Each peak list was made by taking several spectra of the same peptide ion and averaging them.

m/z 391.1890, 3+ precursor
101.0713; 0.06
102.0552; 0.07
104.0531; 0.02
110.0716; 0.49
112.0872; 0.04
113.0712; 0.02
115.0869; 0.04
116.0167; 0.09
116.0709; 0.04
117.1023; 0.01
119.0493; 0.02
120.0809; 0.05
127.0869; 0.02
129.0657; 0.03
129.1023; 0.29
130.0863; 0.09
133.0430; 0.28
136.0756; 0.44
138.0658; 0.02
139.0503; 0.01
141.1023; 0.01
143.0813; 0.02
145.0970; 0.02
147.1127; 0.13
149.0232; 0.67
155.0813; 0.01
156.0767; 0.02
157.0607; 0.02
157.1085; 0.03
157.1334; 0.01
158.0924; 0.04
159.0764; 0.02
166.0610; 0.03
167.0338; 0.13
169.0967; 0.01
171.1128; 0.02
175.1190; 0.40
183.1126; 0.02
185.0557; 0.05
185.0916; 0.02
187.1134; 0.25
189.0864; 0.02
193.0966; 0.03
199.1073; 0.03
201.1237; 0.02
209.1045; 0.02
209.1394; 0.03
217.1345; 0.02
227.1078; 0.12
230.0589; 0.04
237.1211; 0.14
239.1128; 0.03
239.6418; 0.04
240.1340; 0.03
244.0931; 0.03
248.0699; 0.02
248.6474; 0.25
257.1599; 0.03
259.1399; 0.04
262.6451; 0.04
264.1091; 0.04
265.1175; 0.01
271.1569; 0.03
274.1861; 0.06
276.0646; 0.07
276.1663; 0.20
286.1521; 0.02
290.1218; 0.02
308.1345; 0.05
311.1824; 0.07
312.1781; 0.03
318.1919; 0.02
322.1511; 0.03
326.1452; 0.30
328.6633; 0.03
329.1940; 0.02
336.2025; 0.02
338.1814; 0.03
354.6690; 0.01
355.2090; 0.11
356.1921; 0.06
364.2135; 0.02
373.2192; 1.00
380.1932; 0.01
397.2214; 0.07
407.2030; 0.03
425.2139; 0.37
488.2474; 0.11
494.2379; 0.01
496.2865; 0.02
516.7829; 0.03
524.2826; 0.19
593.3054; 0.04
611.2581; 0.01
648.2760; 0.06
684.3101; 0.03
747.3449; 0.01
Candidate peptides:
* STHVVC(+57.02)DPTR (near certain, 99%)
Modified residues: carbamidomethylation on C6
Calculated monoisotopic mass: 1170.5452 Da
Bond coverage: 8 of 9
Protein: SsrA-binding protein (smpB, P0A832)
Position in protein: 77-86
Species: Escherichia coli
Annotation: 110.0716 = immonium H | 112.0872 = immonium R-NH3 | 133.0430 = immonium C(cam) | 157.1085 = y1-H2O+ | 158.0924 = y1-NH3+ | 171.1128 = PT-CO internal | 175.1190 = y1+ | 187.1134 = y3++ | 189.0864 = b2+ | 199.1073 = PT internal | 239.1128 = TH internal | 248.0699 = C(+57.02)D-CO internal | 259.1399 = y2-NH3+ | 262.6451 = b5++ | 276.0646 = C(+57.02)D internal | 276.1663 = y2+ | 308.1345 = b3-H2O+ | 326.1452 = b3+ | 336.2025 = HVV internal | 338.1814 = THV internal | 355.2090 = y3-H2O+ | 356.1921 = y3-NH3+ | 373.2192 = y3+ | 397.2214 = a4+ | 407.2030 = b4-H2O+ | 425.2139 = b4+ | 488.2474 = y4+ | 496.2865 = a5+ | 524.2826 = b5+ | 648.2760 = y5+ | 684.3101 = b6+ | 747.3449 = y6+

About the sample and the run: The sample is from Escherichia coli. Peptides were fragmented with HCD.